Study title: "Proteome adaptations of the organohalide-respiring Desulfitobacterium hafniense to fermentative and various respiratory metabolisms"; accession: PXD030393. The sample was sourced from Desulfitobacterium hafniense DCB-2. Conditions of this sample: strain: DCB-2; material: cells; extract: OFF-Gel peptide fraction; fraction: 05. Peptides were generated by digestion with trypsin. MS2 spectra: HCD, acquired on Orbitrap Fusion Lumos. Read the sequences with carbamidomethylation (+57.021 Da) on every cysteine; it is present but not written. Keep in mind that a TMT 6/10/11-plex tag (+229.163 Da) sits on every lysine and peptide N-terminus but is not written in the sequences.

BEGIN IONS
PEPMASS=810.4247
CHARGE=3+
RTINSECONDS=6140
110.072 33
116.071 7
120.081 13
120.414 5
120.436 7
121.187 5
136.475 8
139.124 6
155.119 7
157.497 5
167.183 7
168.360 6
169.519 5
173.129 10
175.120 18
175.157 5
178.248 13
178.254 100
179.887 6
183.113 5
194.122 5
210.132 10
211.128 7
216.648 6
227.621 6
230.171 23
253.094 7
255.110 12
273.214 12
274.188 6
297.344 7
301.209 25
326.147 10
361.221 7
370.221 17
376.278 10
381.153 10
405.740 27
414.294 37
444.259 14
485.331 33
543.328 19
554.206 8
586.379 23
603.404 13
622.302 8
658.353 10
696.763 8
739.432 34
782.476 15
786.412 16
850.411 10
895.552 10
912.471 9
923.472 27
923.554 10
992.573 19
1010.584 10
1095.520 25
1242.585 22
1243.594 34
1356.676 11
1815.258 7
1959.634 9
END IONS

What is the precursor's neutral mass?
It is 2428.252 Da, since (m/z − 1.00728) × 3 gives that value.

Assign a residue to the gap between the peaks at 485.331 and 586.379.
With a residue mass of 101.048, threonine (T) matches the gap of 101.048.

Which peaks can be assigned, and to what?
[(175.120, "y1"), (274.188, "y2"), (361.221, "y3"), (850.411, "y7"), (301.209, "b1"), (414.294, "b2"), (485.331, "b3"), (586.379, "b4"), (739.432, "b5"), (370.221, "b5(2+)"), (405.740, "b6(2+)"), (923.554, "b7"), (1010.584, "b8"), (444.259, "y4-CH4SO"), (543.328, "y5-CH4SO"), (658.353, "y6-CH4SO"), (786.412, "y7-CH4SO"), (923.472, "y8-CH4SO"), (1095.520, "y10-CH4SO"), (1242.585, "y11-CH4SO"), (992.573, "b8-H2O"), (273.214, "a1"), (326.147, "internal-ATH(ox)"), (381.153, "internal-DHQ"), (110.072, "immonium H"), (120.081, "immonium F"), (230.171, "intact tag"), (1243.594, "y11-CH4SO 13C")]

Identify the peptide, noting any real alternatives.
ALATH(ox)ALSIFGDHQDVM(ox)SVR - 0.90

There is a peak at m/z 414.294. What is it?
The signal at m/z 414.294 corresponds to b2, namely the first 2 residues (AL), charge 1+.